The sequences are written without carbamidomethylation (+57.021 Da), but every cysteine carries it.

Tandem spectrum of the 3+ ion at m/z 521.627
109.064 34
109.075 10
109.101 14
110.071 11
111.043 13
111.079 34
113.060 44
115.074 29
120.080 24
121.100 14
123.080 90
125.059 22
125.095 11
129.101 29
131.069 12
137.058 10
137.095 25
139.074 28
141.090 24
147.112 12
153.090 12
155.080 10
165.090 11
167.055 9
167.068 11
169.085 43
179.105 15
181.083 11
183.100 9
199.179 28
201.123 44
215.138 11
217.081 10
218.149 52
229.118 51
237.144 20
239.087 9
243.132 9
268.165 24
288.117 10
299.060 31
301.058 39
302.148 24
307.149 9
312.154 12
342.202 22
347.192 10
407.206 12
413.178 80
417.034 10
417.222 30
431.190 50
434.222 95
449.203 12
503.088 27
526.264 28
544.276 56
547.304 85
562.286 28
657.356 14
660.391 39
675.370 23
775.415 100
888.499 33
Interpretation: EFATLIIDILSEAK (very strong, 99%)
Modifications: none
Elemental formula: C72H119N15O23
Calculated monoisotopic mass: 1561.8603 Da
Stretches of unproven order: E1-T4
Labelled peaks: 120.080 is Imm-F | 129.101 is y1-H2O | 147.112 is y1 | 201.123 is y2-NH3 | 218.149 is y2 | 288.117 is int. SEA | 342.202 is int. IID | 347.192 is y3 | 431.190 is b4-H2O | 434.222 is y4 | 449.203 is b4 | 544.276 is b5-H2O | 547.304 is y5 | 562.286 is b5 | 657.356 is b6-H2O | 660.391 is y6 | 675.370 is b6 | 775.415 is y7 | 888.499 is y8

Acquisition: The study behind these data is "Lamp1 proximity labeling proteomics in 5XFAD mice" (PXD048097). Derived from Mus musculus. Cleaved with trypsin. How were the spectra acquired? On Q Exactive, using HCD.